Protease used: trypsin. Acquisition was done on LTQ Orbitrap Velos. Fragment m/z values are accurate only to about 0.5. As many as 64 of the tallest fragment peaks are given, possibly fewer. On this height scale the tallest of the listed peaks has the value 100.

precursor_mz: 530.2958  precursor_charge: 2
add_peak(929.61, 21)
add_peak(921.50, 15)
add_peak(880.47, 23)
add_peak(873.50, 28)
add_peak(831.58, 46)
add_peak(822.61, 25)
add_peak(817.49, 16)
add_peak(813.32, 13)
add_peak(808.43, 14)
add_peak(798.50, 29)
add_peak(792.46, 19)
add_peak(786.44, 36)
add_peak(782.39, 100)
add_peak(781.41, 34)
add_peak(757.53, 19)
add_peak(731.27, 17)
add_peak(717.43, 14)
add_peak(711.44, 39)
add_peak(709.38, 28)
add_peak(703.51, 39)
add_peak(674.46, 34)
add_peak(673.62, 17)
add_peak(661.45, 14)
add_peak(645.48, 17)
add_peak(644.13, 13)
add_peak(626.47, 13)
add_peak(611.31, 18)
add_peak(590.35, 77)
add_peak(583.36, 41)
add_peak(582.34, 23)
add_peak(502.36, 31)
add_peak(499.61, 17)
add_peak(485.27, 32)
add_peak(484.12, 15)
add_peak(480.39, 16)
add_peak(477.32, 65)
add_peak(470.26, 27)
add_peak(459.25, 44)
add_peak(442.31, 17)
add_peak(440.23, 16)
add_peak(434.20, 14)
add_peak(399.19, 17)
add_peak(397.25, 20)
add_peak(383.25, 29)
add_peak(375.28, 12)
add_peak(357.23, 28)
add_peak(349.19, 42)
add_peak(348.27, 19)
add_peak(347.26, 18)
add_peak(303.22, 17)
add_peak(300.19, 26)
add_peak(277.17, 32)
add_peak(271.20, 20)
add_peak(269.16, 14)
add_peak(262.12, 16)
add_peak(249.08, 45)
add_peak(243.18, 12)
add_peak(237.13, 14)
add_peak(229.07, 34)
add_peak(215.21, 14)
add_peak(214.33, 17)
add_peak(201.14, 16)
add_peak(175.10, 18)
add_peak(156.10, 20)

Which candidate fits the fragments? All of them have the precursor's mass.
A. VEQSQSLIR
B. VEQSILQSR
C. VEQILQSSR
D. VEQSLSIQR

C, namely VEQILQSSR.

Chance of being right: 0.99
Labelled peaks:
  175.10 y1
  262.12 y2
  349.19 y3
  477.32 y4
  590.35 y5
  703.51 y6
  831.58 y7
  229.07 b2
  357.23 b3
  470.26 b4
  583.36 b5
  711.44 b6
  798.50 b7
  781.41 b7-NH3
  201.14 a2
  442.31 a4